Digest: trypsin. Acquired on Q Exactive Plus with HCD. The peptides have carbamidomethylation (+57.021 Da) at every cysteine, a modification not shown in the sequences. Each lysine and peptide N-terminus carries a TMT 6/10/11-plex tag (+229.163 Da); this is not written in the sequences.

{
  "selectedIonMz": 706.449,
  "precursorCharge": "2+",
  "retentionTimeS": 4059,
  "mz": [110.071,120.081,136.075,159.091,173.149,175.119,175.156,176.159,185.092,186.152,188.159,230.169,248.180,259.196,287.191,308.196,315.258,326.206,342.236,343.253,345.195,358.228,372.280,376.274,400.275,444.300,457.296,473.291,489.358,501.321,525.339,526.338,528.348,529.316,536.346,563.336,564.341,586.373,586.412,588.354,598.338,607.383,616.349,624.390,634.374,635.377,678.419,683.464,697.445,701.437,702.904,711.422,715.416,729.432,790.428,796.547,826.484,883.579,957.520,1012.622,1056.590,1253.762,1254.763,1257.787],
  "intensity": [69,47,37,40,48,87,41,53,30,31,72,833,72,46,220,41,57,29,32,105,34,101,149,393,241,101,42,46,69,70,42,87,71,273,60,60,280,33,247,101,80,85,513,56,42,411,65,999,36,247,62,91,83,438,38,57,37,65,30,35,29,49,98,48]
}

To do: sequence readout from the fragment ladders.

Taking the precursor at m/z 706.449 with its charge of 2+, we get a neutral mass of 1410.883 Da.

The y series goes from the C-terminus, and its starting value is water plus a proton (19.018):
y1 376.274: +357.256 = K(+229.16)
y2 489.358: +113.084 = L/I
y3 586.412: +97.054 = P
y4 683.464: +97.052 = P
y5 796.547: +113.083 = L/I
y6 883.579: +87.032 = S
y7 1012.622: +129.043 = E
Delta mass, final y ion to intact peptide (MH+): 399.27 = maybe A + V, or G + L/I, after taking off the terminal +229.16; order not shown

b ions read from the N-terminal end; the starting point is a proton (1.007):
b1 287.191: +286.184 = G with the terminal +229.16
b2 400.275: +113.084 = L/I
b3 529.316: +129.041 = E
b4 616.349: +87.033 = S
b5 729.432: +113.083 = L/I
b6 826.484: +97.052 = P
Going from the last b ion to the whole peptide (MH+ minus water): 567.40 = an unread stretch

The sequence assigned to this spectrum is GLESLPPLK, and its computed mass is 1410.885 Da. These steps cannot tell L from I.

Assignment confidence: confident, 99%
Peak labels: 683.464 = y4, 230.169 = cleaved tag, 616.349 = b4, 729.432 = b5, 376.274 = y1, 529.316 = b3, 586.412 = y3, 701.437 = a5, 400.275 = b2, 287.191 = b1, 372.280 = a2, 588.354 = a4, 711.422 = b5-H2O, 598.338 = b4-H2O, 501.321 = a3, 489.358 = y2, 883.579 = y6, 796.547 = y5, 259.196 = a1, 308.196 = internal LPP, 826.484 = b6, 697.445 = precursor-H2O^2+, 1012.622 = y7, 342.236 = y4^2+